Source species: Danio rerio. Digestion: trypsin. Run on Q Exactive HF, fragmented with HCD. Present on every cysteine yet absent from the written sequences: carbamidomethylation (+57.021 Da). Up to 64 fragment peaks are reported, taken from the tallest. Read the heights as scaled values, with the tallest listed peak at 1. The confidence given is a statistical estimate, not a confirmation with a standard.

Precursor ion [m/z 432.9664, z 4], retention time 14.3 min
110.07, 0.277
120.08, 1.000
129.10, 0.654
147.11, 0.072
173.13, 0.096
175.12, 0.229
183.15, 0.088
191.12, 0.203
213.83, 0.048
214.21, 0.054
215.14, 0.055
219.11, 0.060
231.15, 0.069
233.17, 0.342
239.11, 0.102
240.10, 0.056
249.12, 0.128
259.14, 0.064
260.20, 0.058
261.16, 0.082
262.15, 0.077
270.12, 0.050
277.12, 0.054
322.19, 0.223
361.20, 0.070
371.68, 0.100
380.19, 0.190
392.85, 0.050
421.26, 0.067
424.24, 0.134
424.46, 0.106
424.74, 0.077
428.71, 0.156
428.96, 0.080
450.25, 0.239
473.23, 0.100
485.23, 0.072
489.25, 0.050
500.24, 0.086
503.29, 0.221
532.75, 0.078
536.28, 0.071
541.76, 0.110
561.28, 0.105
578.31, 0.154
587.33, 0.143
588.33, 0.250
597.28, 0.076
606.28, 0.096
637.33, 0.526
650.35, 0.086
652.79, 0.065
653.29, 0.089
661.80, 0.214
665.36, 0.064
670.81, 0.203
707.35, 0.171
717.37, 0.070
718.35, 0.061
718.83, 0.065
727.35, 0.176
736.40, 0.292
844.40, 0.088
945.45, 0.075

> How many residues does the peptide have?
The peptide has 13 residues.

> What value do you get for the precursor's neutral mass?
1727.836 Da. Working: subtract the proton mass 1.00728 from the m/z, then multiply by 4.

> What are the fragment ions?
* 110.07 = H immonium
* 120.08 = F immonium
* 175.12 = y1+
* 233.17 = int FL-CO
* 239.11 = int HT
* 259.14 = b2-NH3+
* 261.16 = int FL
* 322.19 = y2+
* 428.71 = prec-NH3++++
* 428.96 = prec-NH3++++ isotope
* 450.25 = y3+
* 473.23 = y7++
* 485.23 = y11+++
* 532.75 = y8-H2O++
* 541.76 = y8++
* 561.28 = y4-NH3+
* 578.31 = y4+
* 597.28 = y9-H2O++
* 606.28 = y9++
* 661.80 = y10-H2O++
* 670.81 = y10++
* 707.35 = y5+
* 718.83 = y11-NH3++
* 727.35 = y11++
* 844.40 = y6+

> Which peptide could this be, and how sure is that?
1. KFLEEHTHEQQFR: confident

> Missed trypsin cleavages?
1, C-terminal to K1.

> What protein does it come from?
Serpin B6 (serpinb1l3, Q7T309), residues 175 to 187.